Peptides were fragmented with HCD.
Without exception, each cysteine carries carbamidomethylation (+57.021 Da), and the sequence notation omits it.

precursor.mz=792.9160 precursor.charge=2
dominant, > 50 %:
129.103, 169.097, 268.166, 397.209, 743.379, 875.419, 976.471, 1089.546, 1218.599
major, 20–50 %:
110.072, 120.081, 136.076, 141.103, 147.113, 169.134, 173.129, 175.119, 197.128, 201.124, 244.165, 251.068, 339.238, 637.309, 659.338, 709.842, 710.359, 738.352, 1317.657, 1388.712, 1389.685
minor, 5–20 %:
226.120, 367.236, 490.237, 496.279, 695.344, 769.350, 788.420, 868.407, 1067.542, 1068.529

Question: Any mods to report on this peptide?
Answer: Modifications to report: none.

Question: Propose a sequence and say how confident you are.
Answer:
- VPAVEITHTFWER 99%

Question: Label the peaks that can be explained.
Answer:
| m/z | ion |
|---|---|
| 110.07 | imm H |
| 120.08 | imm F |
| 141.10 | int(PA-CO) |
| 169.10 | int(PA) |
| 169.13 | a2 |
| 175.12 | y1 |
| 197.13 | b2 |
| 268.17 | b3 |
| 339.24 | a4 |
| 367.24 | b4 |
| 397.21 | int(PAVE) |
| 490.24 | y3 |
| 496.28 | b5 |
| 637.31 | y4 |
| 659.34 | y10++ |
| 738.35 | y5 |
| 743.38 | y12++ |
| 875.42 | y6 |
| 976.47 | y7 |
| 1089.55 | y8 |
| 1218.60 | y9 |
| 1317.66 | y10 |
| 1388.71 | y11 |

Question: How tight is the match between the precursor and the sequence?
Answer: The m/z calculates to 792.9121, so the error is +4.9 ppm.